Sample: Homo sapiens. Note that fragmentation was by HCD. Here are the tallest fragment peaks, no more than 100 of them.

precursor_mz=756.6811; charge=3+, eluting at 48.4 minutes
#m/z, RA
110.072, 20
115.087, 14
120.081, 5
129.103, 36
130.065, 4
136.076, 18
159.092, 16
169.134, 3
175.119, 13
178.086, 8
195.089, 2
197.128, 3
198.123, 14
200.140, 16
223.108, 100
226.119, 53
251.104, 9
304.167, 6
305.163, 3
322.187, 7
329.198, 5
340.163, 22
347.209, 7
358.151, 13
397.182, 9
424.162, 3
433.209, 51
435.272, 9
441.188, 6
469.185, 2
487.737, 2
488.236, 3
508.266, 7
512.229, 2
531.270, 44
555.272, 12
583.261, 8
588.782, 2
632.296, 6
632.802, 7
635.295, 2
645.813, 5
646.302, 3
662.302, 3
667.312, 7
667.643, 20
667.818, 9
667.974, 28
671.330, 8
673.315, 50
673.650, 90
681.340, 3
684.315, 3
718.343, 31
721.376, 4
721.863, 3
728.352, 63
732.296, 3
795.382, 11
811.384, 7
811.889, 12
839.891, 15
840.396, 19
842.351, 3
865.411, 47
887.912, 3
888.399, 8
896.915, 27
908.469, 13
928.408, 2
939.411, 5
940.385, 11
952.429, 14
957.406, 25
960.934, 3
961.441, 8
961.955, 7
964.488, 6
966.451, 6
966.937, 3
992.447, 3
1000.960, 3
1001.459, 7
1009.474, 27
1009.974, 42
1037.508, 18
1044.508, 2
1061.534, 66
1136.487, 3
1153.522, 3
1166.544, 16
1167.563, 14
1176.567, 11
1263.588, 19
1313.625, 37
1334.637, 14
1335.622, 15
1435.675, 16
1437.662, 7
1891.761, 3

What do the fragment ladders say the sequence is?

At charge 3+, a precursor m/z of 756.6811 gives a neutral mass of 2267.021 Da.

y series, read from the C-terminus, starting from water plus a proton (19.018):
y1 175.119: +156.101 = R
y2 322.187: +147.068 = F
y3 508.266: +186.079 = W
y4 671.330: +163.064 = Y
y5 728.352: +57.022 = G
y6 865.411: +137.059 = H
y7 964.488: +99.077 = V
y8 1061.534: +97.046 = P
y9 1176.567: +115.033 = D
y10 1263.588: +87.021 = S
y11 1334.637: +71.049 = A
y12 1435.675: +101.038 = T
Remainder from the last y ion to MH+: 832.35 = an unresolved gap

Putting the steps together: <gap 832.35>TASDPVHGYWFR. This is not a full sequence.

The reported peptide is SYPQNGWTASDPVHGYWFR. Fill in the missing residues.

SYPQNGW accounts for the 832.35 gap (calc. 832.350).
Whole peptide: calculated 2267.018 Da, measured 2267.021.

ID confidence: 99%
Assigned peaks:
175.119 → y(1)
322.187 → y(2)
508.266 → y(3)
671.330 → y(4)
728.352 → y(5)
865.411 → y(6)
433.209 → y(6)++
964.488 → y(7)
1061.534 → y(8)
531.270 → y(8)++
1176.567 → y(9)
588.782 → y(9)++
1263.588 → y(10)
632.296 → y(10)++
1334.637 → y(11)
667.818 → y(11)++
1435.675 → y(12)
718.343 → y(12)++
811.384 → y(13)++
839.891 → y(14)++
896.915 → y(15)++
960.934 → y(16)++
1009.474 → y(17)++
673.315 → y(17)+++
251.104 → b(2)
305.163 → y(2)-NH3
1044.508 → y(8)-NH3
887.912 → y(15)-H2O++
888.399 → y(15)-NH3++
952.429 → y(16)-NH3++
1000.960 → y(17)-NH3++
223.108 → a(2)
169.134 → PV-CO internal
195.089 → HG internal
197.128 → PV internal
198.123 → PQ-CO internal
226.119 → PQ internal
340.163 → PQN internal
358.151 → NGW internal
397.182 → PQNG internal
583.261 → PQNGW internal
684.315 → PQNGWT internal
110.072 → imm H
120.081 → imm F
136.076 → imm Y
159.092 → imm W
632.802 → y(10)++ isotope
673.650 → y(17)+++ isotope
811.889 → y(13)++ isotope
840.396 → y(14)++ isotope
1001.459 → y(17)-NH3++ isotope
1009.974 → y(17)++ isotope